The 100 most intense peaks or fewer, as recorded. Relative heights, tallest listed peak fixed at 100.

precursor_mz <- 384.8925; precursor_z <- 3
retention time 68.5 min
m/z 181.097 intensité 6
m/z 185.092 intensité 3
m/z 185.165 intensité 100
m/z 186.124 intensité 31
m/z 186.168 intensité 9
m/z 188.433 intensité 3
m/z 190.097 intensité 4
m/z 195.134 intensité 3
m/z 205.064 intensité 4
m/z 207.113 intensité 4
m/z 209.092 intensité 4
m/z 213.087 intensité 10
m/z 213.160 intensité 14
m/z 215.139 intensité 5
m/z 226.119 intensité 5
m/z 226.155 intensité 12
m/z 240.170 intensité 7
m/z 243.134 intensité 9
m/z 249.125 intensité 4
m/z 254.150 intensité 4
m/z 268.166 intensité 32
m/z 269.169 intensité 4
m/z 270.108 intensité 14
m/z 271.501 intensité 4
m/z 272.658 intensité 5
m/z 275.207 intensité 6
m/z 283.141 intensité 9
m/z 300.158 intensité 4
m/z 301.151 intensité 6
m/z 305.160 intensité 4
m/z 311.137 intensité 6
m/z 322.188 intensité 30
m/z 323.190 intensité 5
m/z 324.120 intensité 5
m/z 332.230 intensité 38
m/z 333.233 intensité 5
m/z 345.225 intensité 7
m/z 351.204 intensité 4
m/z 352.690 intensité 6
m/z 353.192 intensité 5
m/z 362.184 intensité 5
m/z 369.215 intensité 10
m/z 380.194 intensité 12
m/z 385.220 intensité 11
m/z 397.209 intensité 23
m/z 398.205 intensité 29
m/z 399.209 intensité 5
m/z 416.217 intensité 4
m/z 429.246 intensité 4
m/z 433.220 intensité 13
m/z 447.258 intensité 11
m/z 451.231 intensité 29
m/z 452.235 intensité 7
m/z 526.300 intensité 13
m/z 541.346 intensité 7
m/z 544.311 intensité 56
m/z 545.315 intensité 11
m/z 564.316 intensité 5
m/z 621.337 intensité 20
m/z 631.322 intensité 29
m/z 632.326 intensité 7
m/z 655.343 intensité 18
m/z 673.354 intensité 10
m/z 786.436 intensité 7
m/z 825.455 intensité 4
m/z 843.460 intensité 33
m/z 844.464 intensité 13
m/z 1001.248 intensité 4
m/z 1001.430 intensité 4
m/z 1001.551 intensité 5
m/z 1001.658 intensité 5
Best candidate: VIPGLEPDGKK
Conf.: confident, 99%
Modified residues: none | Monoisotopic mass: 1151.6550 Da | Matched intensity: 62% | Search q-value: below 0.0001 | Protein: Dihydrolipoyl dehydrogenase (lpd, Q8KCW2) | Residues whose order the peaks leave open: V1-I2
Peak labels: 185.092 (internal-PD-CO); 185.165 (a2); 186.124 (internal-GK); 186.168 (a2 13C); 213.087 (internal-PD); 213.160 (b2); 215.139 (internal-LE-CO); 243.134 (internal-LE); 268.166 (internal-IPG); 269.169 (internal-IPG 13C); 270.108 (internal-PDG); 272.658 (y5 2+); 275.207 (y2); 300.158 (internal-GLE); 301.151 (internal-DGK); 332.230 (y3); 333.233 (y3 13C); 397.209 (internal-PGLE); 398.205 (internal-PDGK); 399.209 (internal-PDGK 13C); 429.246 (y4-H2O); 447.258 (y4); 526.300 (y5-H2O); 544.311 (y5); 545.315 (y5 13C); 655.343 (y6-H2O); 673.354 (y6); 786.436 (y7); 825.455 (y8-H2O); 843.460 (y8); 844.464 (y8 13C)

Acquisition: Taxon: Chlorobaculum tepidum TLS. Sample conditions: material: whole cell lysate; time: 20 hours post incubation. The sample was digested using trypsin. Acquired with HCD fragmentation.